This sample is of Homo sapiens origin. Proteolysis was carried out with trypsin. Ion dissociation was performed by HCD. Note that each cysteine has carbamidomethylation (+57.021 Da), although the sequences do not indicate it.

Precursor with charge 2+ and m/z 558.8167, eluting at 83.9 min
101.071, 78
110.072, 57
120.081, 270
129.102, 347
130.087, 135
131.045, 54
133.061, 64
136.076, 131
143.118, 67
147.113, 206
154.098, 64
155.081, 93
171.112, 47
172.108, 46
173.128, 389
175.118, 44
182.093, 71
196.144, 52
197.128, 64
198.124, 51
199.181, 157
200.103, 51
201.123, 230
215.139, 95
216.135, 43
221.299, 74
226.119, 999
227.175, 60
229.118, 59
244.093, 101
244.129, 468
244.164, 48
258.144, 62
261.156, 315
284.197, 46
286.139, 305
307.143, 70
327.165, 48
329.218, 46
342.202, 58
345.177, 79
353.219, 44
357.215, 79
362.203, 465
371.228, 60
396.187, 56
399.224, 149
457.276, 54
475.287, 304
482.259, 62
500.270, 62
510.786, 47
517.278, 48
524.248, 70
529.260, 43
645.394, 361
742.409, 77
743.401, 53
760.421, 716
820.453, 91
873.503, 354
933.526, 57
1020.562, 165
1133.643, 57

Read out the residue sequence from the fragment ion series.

With a charge of 2+, the precursor at m/z 558.8167 amounts to 1115.619 Da as a neutral molecule.

y ions: C-terminus first, starting mass water plus a proton (19.018):
y1 147.113: +128.095 = K
y2 261.156: +114.043 = N
y3 362.203: +101.047 = T
y4 475.287: +113.084 = L/I
y6 645.394: +170.107 = a gap that may be A + V, or G + L/I (this step gives no order)
y7 760.421: +115.027 = D
y8 873.503: +113.082 = L/I
Step from the last y ion to MH+: 243.12 = a gap that may be D + K, or R + S (this step gives no order)

b ladder from the N-terminus, baseline proton = 1.007:
b1 131.045: +130.038 = S with the terminal +43.01
b2 244.129: +113.084 = L/I
b3 357.215: +113.086 = L/I
b5 529.260: +172.045 = a gap that may be D + G (this step gives no order)

Between the cleavages of b 529.260 and y 645.394, by the precursor mass: 57.02 = G
Between the cleavages of b 529.260 and y 475.287, by the precursor mass: 113.09 = L/I

[Carbamyl]-SLIDGILTNK is the matched peptide, and its calculated mass is 1115.619 Da. The mass differences alone cannot distinguish L from I.

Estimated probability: 99%
Explained peaks:
ion	m/z
y(1)+ +K	147.113
y(2)+ +N	261.156
y(3)+ +T	362.203
y(4)+ +L	475.287
y(6)+ +GI	645.394
y(7)+ +D	760.421
y(8)+ +I	873.503
b(1)+ +[Carbamyl]-S	131.045
b(2)+ +L	244.129
b(3)+ +I	357.215
b(5)+ +DG	529.260
y(1)-H2O+	129.102
y(1)-NH3+	130.087
y(3)-NH3+	345.177
y(4)-H2O+	457.276
y(7)-H2O+	742.409
y(7)-NH3+	743.401
b(2)-H2O+	226.119
a(2)+	216.135
a(3)+	329.218
int. GI-CO	143.118
int. GI	171.112
int. LT-H2O	197.128
int. LI-CO	199.181
int. ID-CO	201.123
int. LT	215.139
int. LI	227.175
int. ID	229.118
int. GIL	284.197
int. IDG	286.139
int. LID	342.202
int. LIDG	399.224